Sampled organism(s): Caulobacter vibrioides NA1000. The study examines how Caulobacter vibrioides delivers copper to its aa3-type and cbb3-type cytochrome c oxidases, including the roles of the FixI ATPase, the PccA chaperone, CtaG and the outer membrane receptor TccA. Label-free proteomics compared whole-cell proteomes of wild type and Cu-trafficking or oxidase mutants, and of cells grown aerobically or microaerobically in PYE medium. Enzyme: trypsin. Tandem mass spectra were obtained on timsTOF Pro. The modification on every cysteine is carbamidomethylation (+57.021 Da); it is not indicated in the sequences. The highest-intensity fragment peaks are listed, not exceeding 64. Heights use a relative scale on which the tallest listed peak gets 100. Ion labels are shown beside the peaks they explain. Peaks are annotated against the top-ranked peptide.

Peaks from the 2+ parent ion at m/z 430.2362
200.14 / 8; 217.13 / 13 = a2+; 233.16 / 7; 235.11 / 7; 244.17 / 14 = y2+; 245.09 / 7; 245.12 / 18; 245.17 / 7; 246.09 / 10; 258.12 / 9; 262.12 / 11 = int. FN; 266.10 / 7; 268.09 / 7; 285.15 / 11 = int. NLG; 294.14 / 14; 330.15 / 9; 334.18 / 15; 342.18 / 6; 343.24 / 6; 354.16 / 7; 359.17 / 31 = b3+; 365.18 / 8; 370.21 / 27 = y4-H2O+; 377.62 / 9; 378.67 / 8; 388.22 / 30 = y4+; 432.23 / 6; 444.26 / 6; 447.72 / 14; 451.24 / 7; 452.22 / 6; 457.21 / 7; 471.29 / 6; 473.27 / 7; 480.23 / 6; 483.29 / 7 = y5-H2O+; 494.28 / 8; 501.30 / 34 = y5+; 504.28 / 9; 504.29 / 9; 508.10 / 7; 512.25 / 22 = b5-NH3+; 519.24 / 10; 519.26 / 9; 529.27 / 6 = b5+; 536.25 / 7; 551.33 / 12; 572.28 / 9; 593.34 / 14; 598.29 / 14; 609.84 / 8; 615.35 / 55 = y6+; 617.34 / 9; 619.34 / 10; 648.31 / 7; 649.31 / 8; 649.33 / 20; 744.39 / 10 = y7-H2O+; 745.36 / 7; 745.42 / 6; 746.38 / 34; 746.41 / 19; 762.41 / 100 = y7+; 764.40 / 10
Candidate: PFNLGSPK 0.99
PTMs: none; Elemental formula: C40H62N10O11; Calculated monoisotopic mass: 858.4600 Da; Mass error: -2.4 ppm; Bonds covered: 6 of 7; Protein's organism: Caulobacter vibrioides